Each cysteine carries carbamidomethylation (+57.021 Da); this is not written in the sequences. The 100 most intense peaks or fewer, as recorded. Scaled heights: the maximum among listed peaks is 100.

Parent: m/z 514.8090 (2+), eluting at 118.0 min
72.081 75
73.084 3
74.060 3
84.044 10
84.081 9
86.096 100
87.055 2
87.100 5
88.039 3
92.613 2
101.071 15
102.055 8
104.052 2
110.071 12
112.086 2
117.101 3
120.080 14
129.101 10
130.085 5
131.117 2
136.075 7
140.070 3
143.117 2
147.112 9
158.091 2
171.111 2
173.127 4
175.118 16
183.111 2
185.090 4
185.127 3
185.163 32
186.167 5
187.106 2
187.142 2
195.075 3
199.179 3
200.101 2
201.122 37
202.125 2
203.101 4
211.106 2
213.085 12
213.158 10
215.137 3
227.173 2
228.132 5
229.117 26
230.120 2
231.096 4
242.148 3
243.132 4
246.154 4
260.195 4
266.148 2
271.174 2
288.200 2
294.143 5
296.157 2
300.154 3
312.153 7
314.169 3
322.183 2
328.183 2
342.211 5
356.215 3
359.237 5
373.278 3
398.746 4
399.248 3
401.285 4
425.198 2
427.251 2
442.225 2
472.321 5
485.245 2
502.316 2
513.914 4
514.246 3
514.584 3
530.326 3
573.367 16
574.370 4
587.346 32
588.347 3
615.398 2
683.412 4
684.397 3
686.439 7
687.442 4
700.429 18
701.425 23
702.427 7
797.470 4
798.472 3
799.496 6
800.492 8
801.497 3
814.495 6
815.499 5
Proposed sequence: DLVQTILAR (near certain)
Modified residues: none
Elemental formula: C45H81N13O14
Mass error: +0.8 ppm
Matched intensity: 61%
Cleavages seen: 7 of 8
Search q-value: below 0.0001
Source protein: AP complex subunit sigma (LOC115580176, A0A671YAT3)
Location: 33-41
Protein's organism: Sparus aurata
Observed mass: 1027.603 Da
Matched peaks:
86.096 → imm(L/I)
72.081 → imm(V)
201.122 → a(2)
185.163 → int LV-CO
229.117 → b(2)
701.425 → y(6)
175.118 → y(1)
573.367 → y(5)
101.071 → imm(Q)
213.158 → int LV
84.044 → imm(Q-NH3)
800.492 → y(7)
702.427 → y(6)+i
87.100 → imm(L/I)+i
228.132 → int VQ
186.167 → int LV-CO+i
359.237 → y(3)
472.321 → y(4)
342.211 → y(3)-NH3
574.370 → y(5)+i
683.412 → y(6)-H2O
246.154 → y(2)
199.179 → int IL-CO
215.137 → int TI
684.397 → y(6)-NH3
74.060 → imm(T)
801.497 → y(7)+i
73.084 → imm(V)+i
88.039 → a(1)
185.127 → int LA
230.120 → b(2)+i
211.106 → b(2)-H2O
227.173 → int IL
202.125 → a(2)+i
187.142 → int TI-CO
328.183 → b(3)
158.091 → y(1)-NH3
112.086 → imm(R-NH3)

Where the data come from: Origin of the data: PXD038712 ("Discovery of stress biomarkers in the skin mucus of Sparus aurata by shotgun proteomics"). The sample is from Sparus aurata. Sample conditions: material: skin mucus; treatment: repeated net-handling. Enzyme: trypsin. Source instrument: Q Exactive.